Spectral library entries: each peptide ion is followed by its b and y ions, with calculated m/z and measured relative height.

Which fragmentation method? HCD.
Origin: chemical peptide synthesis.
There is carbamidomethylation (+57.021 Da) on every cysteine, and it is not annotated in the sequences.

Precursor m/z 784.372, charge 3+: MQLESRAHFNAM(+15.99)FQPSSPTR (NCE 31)
175.119	9	y1
260.106	35	b2
322.672	8	y6 2+
373.190	2	b3
373.219	2	y3
460.251	2	y4
477.235	6	b8 2+
547.283	4	y5
550.769	10	b9 2+
607.790	22	b10 2+
643.309	25	b11 2+
644.336	100	y6
699.827	2	y12 2+
716.827	27	b12 2+
745.366	6	b6
768.357	2	y13 2+
772.395	19	y7
790.361	18	b13 2+
816.403	4	b7
854.390	15	b14 2+
919.463	29	y8
925.442	10	y16 2+
953.462	12	b8
989.949	12	b17 2+
1038.475	2	b18 2+
1046.505	26	y18 2+
1066.499	8	y9
1100.531	2	b9
1137.536	9	y10

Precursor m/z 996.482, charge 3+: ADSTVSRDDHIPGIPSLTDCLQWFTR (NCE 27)
175.119	5	y1
187.071	2	b2
274.103	1	b3
276.167	6	y2
423.235	6	y3
542.736	69	b10 2+
599.278	58	b11 2+
609.314	10	y4
647.805	6	b12 2+
670.327	2	y10 2+
676.315	46	b13 2+
732.857	51	b14 2+
737.373	7	y5
762.369	61	y12 2+
818.911	3	y13 2+
824.900	3	b16 2+
832.380	4	b8
850.457	4	y6
881.442	3	b17 2+
895.948	67	y15 2+
931.966	3	b18 2+
947.406	17	b9
952.490	3	y16 2+
989.479	4	b19 2+
1010.488	16	y7
1069.495	2	b20 2+
1078.533	2	y18 2+
1084.465	26	b10
1125.515	12	y8
1190.066	3	b22 2+
1197.549	100	b11
1226.562	21	y9
1257.613	2	y21 2+
1283.106	1	b23 2+
1339.646	8	y10
1351.624	2	b13
1356.640	1	b24 2+
1407.164	1	b25 2+
1426.678	6	y11
1464.708	22	b14
1523.731	83	y12
1636.815	2	y13
1693.837	2	y14
1790.889	17	y15

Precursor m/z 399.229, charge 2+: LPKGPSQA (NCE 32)
211.144	6	b2
218.114	8	y2
339.239	3	b3
342.687	28	y7 2+
402.198	12	y4
459.220	27	y5
580.345	9	b6
587.315	36	y6
684.367	100	y7
708.404	6	b7

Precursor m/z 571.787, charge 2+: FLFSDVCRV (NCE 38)
261.160	30	b2
274.187	5	y2
434.218	27	y3
533.286	54	y4
648.313	25	y5
735.345	65	y6
882.414	100	y7
995.498	11	y8

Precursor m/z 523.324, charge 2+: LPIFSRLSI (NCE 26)
132.102	1	y1
211.144	21	b2
219.134	2	y2
324.228	5	b3
418.255	3	y7 2+
457.777	5	b8 2+
466.782	100	y8 2+
471.297	2	b4
488.319	1	y4
575.351	10	y5
714.430	1	b6
722.420	32	y6
827.514	1	b7
835.504	22	y7
932.556	10	y8

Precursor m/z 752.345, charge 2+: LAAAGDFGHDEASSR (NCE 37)
175.119	16	y1
185.128	100	b2
256.166	62	b3
262.151	8	y2
327.203	4	b4
349.183	14	y3
401.178	34	y7 2+
420.220	33	y4
429.689	21	y8 2+
499.251	3	b6
503.223	31	y9 2+
549.263	62	y5
560.736	7	y10 2+
589.247	26	y11 2+
624.766	30	y12 2+
660.284	24	y13 2+
664.290	58	y6
665.289	12	b14 2+
695.803	11	y14 2+
801.349	34	y7
858.370	77	y8
955.427	3	b10
1005.438	65	y9
1084.469	2	b11
1120.465	18	y10
1177.487	60	y11
1248.524	28	y12
1319.561	21	y13
1390.598	5	y14

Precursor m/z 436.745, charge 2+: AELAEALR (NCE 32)
175.119	14	y1
201.087	59	b2
280.164	1	y5 2+
288.203	5	y2
314.171	12	b3
336.706	1	y6 2+
359.240	25	y3
385.208	5	b4
488.283	46	y4
559.320	95	y5
672.404	100	y6
801.446	6	y7

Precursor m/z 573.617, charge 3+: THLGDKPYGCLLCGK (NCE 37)
147.113	14	y1
204.134	24	y2
239.114	100	b2
352.198	27	b3
364.165	49	y3
375.201	2	b7 2+
409.219	2	b4
477.249	21	y4
524.246	7	b5
534.254	13	y9 2+
565.258	4	b10 2+
590.333	8	y5
598.302	9	y10 2+
621.800	2	b11 2+
652.341	4	b6
655.815	2	y11 2+
684.326	10	y12 2+
740.868	13	y13 2+
750.364	8	y6
807.385	29	y7
970.448	19	y8
1067.501	47	y9

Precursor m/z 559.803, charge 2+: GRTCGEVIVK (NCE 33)
147.113	44	y1
214.130	2	b2
246.181	40	y2
331.140	9	b6 2+
359.265	6	y3
380.674	14	b7 2+
437.216	5	b8 2+
458.334	5	y4
475.208	1	b4
532.230	2	b5
644.398	2	y6
661.272	50	b6
760.341	100	b7
804.428	2	y7
873.425	99	b8
905.476	4	y8
972.493	35	b9

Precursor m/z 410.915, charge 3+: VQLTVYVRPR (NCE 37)
175.119	39	y1
214.640	2	y3 2+
228.134	39	b2
264.174	7	y4 2+
272.172	55	y2
341.218	1	b3
345.706	45	y5 2+
395.240	50	y6 2+
428.273	11	y3
445.764	100	y7 2+
480.287	6	b8 2+
502.306	80	y8 2+
527.341	21	y4
566.335	16	y9 2+
690.405	43	y5
789.473	20	y6
890.521	20	y7
1003.605	2	y8

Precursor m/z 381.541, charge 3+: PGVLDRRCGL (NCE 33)
132.102	8	y1
155.081	8	b2
189.123	1	y2
254.150	2	b3
331.182	31	y5 2+
349.154	2	y3
388.695	8	y6 2+
445.237	8	y7 2+
494.771	9	y8 2+
505.255	3	y4
506.261	3	b9 2+
523.282	100	y9 2+

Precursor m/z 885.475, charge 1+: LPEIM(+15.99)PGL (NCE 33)
189.123	3	y2
211.144	16	b2
286.176	73	y3
340.187	99	b3
433.212	40	y4
453.271	54	b4
600.306	100	b5
754.380	8	b7
772.391	18	y7